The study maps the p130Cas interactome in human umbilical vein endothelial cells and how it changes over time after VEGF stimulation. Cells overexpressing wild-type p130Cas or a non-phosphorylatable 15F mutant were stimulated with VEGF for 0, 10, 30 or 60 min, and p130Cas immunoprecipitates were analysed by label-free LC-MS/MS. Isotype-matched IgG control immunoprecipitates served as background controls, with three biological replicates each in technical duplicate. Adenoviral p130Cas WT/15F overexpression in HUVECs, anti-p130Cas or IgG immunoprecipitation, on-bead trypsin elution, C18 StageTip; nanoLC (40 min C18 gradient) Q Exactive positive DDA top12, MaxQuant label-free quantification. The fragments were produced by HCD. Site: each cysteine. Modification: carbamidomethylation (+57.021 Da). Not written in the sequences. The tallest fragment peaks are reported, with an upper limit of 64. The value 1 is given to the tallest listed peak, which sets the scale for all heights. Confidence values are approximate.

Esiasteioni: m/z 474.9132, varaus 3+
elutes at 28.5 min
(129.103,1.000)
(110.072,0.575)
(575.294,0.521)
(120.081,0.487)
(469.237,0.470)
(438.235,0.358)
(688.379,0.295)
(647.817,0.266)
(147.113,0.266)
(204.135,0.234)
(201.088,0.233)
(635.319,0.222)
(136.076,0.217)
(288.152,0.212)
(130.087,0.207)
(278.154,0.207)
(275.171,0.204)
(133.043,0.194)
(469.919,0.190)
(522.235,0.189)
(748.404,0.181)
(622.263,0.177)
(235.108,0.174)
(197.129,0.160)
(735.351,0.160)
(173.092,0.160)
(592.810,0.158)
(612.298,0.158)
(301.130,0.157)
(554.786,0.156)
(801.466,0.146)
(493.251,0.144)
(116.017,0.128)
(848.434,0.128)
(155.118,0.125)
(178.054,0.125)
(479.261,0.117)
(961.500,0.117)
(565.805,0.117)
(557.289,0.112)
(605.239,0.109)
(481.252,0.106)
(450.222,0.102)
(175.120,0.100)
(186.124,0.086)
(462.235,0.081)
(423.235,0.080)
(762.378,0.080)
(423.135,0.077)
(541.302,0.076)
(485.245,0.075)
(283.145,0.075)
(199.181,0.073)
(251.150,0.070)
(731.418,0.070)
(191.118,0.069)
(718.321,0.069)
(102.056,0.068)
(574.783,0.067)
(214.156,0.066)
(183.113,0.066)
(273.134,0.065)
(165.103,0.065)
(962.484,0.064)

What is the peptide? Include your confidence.
KADFCIIHYAGK 0.99

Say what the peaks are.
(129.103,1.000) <y_1-18>
(110.072,0.575) <immonium H>
(575.294,0.521) <y_5>
(120.081,0.487) <immonium F>
(469.237,0.470) <precursor-17(3+)>
(438.235,0.358) <y_4>
(688.379,0.295) <y_6>
(647.817,0.266) <y_11(2+)>
(147.113,0.266) <y_1>
(204.135,0.234) <y_2>
(201.088,0.233) <unknown>
(635.319,0.222) <unknown>
(136.076,0.217) <immonium Y>
(288.152,0.212) <y_5(2+)>
(130.087,0.207) <y_1-17>
(278.154,0.207) <unknown>
(275.171,0.204) <y_3>
(133.043,0.194) <immonium C(cam)>
(469.919,0.190) <unknown>
(522.235,0.189) <unknown>
(748.404,0.181) <unknown>
(622.263,0.177) <b_5>
(235.108,0.174) <internal-YA>
(197.129,0.160) <unknown>
(735.351,0.160) <b_6>
(173.092,0.160) <unknown>
(592.810,0.158) <unknown>
(612.298,0.158) <y_10(2+)>
(301.130,0.157) <internal-HY>
(554.786,0.156) <y_9(2+)>
(801.466,0.146) <y_7>
(493.251,0.144) <b_8(2+)>
(116.017,0.128) <unknown>
(848.434,0.128) <b_7>
(155.118,0.125) <unknown>
(178.054,0.125) <unknown>
(479.261,0.117) <unknown>
(961.500,0.117) <y_8>
(565.805,0.117) <unknown>
(557.289,0.112) <unknown>
(605.239,0.109) <b_5-17>
(481.252,0.106) <y_8(2+)>
(450.222,0.102) <unknown>
(175.120,0.100) <unknown>
(186.124,0.086) <y_2-18>
(462.235,0.081) <b_4>
(423.235,0.080) <unknown>
(762.378,0.080) <unknown>
(423.135,0.077) <internal-DFC>
(541.302,0.076) <unknown>
(485.245,0.075) <unknown>
(283.145,0.075) <unknown>
(199.181,0.073) <unknown>
(251.150,0.070) <internal-IH>
(731.418,0.070) <unknown>
(191.118,0.069) <unknown>
(718.321,0.069) <b_6-17>
(102.056,0.068) <unknown>
(574.783,0.067) <b_9(2+)>
(214.156,0.066) <unknown>
(183.113,0.066) <b_2-17>
(273.134,0.065) <internal-HY-28>
(165.103,0.065) <unknown>
(962.484,0.064) <unknown>

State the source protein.
Myosin-10 (MYH10, P35580), residues 572 to 583; the same sequence is also encoded elsewhere (other genes: 1).